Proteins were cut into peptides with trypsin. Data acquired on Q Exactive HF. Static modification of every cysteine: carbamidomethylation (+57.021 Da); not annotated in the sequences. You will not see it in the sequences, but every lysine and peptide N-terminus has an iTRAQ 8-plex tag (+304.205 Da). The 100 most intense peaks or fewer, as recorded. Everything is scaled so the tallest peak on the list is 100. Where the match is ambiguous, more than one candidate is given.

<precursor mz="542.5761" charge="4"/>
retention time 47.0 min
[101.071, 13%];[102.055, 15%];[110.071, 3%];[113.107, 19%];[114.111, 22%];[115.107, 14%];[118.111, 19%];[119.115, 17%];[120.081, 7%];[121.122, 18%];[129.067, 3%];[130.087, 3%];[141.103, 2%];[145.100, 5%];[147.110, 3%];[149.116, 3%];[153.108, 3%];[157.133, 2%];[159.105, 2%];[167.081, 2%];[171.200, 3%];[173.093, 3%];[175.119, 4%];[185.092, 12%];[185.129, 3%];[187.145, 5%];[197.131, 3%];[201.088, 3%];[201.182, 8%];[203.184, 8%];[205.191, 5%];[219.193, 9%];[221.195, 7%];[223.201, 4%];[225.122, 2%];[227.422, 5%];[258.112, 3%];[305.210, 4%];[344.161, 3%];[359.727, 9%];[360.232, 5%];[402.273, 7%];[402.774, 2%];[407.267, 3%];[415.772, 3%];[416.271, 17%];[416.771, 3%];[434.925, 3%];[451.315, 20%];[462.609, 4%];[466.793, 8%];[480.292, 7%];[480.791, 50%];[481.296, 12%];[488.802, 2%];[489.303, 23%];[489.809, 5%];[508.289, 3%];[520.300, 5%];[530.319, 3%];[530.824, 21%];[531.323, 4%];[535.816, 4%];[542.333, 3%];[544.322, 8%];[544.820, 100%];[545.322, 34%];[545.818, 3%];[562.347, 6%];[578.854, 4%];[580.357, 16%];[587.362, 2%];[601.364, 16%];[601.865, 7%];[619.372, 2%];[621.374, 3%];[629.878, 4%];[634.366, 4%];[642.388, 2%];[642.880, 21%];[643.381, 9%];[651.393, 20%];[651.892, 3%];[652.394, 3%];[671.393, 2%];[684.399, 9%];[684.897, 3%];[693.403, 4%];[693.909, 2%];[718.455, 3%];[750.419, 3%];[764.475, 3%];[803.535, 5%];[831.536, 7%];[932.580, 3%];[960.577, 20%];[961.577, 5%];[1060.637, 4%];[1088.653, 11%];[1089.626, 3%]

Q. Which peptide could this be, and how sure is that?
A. RGLSIEQLTTLAEK (prob. 0.99)

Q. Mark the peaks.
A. 451.315 y1 | 580.357 y2 | 651.393 y3 | 764.475 y4 | 718.455 b4 | 359.727 b4²⁺ | 831.536 b5 | 416.271 b5²⁺ | 960.577 b6 | 480.791 b6²⁺ | 1088.653 b7 | 544.820 b7²⁺ | 601.364 b8²⁺ | 562.347 y2-H2O | 634.366 y3-NH3 | 407.267 b5-H2O²⁺ | 535.816 b7-H2O²⁺ | 642.880 b9-H2O²⁺ | 693.403 b10-H2O²⁺ | 803.535 a5 | 932.580 a6 | 1060.637 a7 | 157.133 LA-CO internal | 173.093 AE-CO internal | 185.129 LA internal | 201.088 AE internal | 101.071 Imm-Q | 102.055 Imm-E | 305.210 tag ion | 113.107 reporter ion | 114.111 reporter ion | 115.107 reporter ion | 118.111 reporter ion | 119.115 reporter ion | 121.122 reporter ion | 360.232 b4²⁺ isotope | 416.771 b5²⁺ isotope | 481.296 b6²⁺ isotope | 545.322 b7²⁺ isotope | 545.818 b7²⁺ 2nd isotope | 601.865 b8²⁺ isotope | 643.381 b9-H2O²⁺ isotope | 652.394 y3 isotope | 693.909 b10-H2O²⁺ isotope | 961.577 b6 isotope